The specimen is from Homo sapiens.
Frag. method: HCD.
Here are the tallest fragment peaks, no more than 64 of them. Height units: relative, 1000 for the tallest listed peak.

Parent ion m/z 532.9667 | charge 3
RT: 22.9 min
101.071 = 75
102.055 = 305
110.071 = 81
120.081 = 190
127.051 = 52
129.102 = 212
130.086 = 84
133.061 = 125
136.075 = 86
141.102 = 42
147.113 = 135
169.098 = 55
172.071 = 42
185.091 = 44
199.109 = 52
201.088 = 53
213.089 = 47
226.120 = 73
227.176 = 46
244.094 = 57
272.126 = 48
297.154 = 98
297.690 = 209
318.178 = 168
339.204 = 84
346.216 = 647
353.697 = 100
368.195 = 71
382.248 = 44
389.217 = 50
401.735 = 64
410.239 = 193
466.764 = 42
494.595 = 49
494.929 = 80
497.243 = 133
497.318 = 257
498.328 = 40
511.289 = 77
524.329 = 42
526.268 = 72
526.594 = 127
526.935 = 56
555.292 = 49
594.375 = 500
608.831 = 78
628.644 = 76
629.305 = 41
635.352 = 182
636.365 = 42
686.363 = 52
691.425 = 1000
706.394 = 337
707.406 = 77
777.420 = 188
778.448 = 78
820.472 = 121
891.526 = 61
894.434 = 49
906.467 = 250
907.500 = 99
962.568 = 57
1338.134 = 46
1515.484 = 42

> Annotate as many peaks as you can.
147.11: y1+
497.32: y4+
594.38: y5+
297.69: y5++
691.43: y6+
346.22: y6++
820.47: y7+
169.10: b2+
410.24: b4+
635.35: b6+
706.39: b7+
777.42: b8+
906.47: b9+
129.10: y1-H2O+
130.09: y1-NH3+
401.74: y7-H2O++
141.10: a2+
201.09: int(AE)
226.12: int(QP)
272.13: int(AAE)
297.15: int(PQA)
339.20: int(PLQ)
368.20: int(PQAA)
101.07: Q immonium
102.06: E immonium

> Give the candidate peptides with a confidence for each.
APLQPQAAEPPPRPK, 95%

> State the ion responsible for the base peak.
m/z 691.425 is identified as y6+, representing the last 6 residues (PPPRPK), charge 1+.

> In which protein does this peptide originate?
Neutrophil cytosol factor 2 (NCF2, P19878), residues 218 to 232.

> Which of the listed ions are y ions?
y1, y4, y5, y6 and y7.